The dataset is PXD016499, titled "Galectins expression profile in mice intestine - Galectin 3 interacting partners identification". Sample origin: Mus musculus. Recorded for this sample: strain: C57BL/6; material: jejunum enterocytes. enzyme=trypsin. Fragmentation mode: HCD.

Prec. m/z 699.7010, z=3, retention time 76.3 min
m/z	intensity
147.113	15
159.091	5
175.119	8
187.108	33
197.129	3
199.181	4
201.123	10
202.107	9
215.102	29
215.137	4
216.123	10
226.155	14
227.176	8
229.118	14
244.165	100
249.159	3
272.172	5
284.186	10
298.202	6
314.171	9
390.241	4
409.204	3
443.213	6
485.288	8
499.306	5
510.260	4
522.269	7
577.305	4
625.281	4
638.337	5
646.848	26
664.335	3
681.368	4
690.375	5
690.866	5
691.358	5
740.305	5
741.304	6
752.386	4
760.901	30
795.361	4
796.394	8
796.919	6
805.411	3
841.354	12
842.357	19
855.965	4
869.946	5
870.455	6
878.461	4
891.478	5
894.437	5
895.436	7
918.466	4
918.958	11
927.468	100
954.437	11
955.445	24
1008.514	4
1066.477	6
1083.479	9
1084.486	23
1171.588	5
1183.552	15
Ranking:
- [Acetyl]-RQRPIHLSFDIDAFDPK (0.30)
Explained peaks: y1 (147.113), int(LS) (201.123), y2-H2O (226.155), int(DI) (229.118), y2 (244.165), b10-NH3++ (638.337), b10++ (646.848), b12-NH3++ (752.386), b12++ (760.901), y7 (805.411), b15-H2O++ (918.466), b15-NH3++ (918.958), b15++ (927.468)